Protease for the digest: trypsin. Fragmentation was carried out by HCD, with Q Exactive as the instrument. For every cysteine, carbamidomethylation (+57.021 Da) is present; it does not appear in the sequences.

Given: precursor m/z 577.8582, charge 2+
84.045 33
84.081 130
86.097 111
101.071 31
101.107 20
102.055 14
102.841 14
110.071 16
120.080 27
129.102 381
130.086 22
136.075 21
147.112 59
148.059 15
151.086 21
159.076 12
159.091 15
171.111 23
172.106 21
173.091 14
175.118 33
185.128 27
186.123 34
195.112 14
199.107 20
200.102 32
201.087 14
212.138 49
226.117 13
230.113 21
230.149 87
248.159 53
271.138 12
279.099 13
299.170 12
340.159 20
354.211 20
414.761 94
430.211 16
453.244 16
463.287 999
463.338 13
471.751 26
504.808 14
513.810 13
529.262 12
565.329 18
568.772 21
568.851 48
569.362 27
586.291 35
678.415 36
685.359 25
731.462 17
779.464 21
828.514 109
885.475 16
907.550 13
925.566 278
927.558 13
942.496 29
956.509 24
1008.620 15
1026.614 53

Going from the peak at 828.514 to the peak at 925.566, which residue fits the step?
Observed 97.052, residue mass 97.053, matched to proline (P).

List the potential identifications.
KTPPASVLITK - 0.99

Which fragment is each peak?
147.112,y1 +K
248.159,y2 +T
731.462,y7
828.514,y8 +P
414.761,y8^2+
925.566,y9 +P
463.287,y9^2+
1026.614,y10 +T
513.810,y10^2+
230.149,b2 +KT
907.550,b9
504.808,b10^2+ +T
129.102,y1-H2O
130.086,y1-NH3
212.138,b2-H2O
101.107,a1
568.851,precursor-H2O^2+
159.076,int AS
171.111,int TP-CO
195.112,int PP
199.107,int TP
565.329,int PPASVL
84.081,imm. K-NH3
86.097,imm. L/I

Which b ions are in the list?
b2, b9 and b10.

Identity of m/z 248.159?
For m/z 248.159, the assignment is y2: the last 2 residues (TK), charge 1+.

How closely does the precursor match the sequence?
Computed m/z 577.8608, giving -4.5 ppm error.